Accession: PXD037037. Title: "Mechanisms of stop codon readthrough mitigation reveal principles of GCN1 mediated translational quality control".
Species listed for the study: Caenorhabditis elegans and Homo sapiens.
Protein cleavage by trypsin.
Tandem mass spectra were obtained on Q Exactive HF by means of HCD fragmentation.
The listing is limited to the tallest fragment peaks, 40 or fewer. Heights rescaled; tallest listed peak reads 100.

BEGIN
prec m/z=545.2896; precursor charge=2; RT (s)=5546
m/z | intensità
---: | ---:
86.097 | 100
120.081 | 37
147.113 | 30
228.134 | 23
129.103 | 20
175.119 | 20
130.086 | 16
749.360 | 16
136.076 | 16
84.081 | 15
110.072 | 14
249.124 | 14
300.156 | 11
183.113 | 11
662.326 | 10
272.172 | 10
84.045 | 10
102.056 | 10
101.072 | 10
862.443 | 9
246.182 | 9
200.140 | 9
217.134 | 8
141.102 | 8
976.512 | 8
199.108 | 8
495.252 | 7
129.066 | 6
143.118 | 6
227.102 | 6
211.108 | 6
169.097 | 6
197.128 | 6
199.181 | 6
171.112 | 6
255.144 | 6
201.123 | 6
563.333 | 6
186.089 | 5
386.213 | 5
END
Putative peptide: LNLSFENPR (confidence 0.99)
Modifications: none
Elemental formula: C48H76N14O15
Calculated monoisotopic mass: 1088.5615 Da
Protein: Non-structural maintenance of chromosomes element 4 (CELE_F26A1.1, Q19805)
Position in protein: 167-175
Measured neutral mass: 1088.565 Da
Peak annotations: E-H2O immonium at 84.045, L/I immonium at 86.097, E immonium at 102.056, F immonium at 120.081, y1 at 175.119, int(LS-H2O) at 183.113, a2 at 200.140, int(LS) at 201.123, b2-NH3 at 211.108, b2 at 228.134, y4-H2O²⁺ at 249.124, y2-NH3 at 255.144, y2 at 272.172, y3 at 386.213, y5 at 662.326, y6 at 749.360, y7 at 862.443